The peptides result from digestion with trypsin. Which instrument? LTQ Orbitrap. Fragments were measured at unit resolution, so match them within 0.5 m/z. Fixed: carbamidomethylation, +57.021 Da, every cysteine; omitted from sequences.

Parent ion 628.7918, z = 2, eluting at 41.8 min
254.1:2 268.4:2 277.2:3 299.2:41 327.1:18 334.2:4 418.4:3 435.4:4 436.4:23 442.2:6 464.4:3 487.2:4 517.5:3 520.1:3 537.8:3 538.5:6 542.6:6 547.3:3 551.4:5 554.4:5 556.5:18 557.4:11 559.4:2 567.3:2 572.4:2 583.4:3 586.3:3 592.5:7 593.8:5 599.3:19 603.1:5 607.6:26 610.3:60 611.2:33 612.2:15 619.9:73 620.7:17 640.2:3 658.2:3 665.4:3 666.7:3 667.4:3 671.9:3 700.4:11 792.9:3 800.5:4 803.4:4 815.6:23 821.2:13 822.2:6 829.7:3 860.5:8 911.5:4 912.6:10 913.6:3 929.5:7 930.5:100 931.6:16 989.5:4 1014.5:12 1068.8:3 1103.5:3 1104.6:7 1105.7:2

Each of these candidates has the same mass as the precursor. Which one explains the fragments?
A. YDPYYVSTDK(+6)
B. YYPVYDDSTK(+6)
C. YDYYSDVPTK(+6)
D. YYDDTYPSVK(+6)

D fits best. Tally of matched b and y ions: 4 for A, 5 for B, 6 for C and 12 for D.

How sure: 99%
What each peak is: 930.5 is y8 | 619.9 is precursor-H2O++ | 299.2 is a2 | 436.4 is y4 | 815.6 is y7 | 599.3 is y5 | 327.1 is b2 | 931.6 is y8 isotope | 821.2 is b6 | 700.4 is y6 | 912.6 is y8-H2O | 1104.6 is b9 | 822.2 is b6 isotope | 442.2 is b3 | 803.4 is b6-H2O | 658.2 is b5 | 640.2 is b5-H2O | 913.6 is y8-H2O isotope | 1105.7 is b9 isotope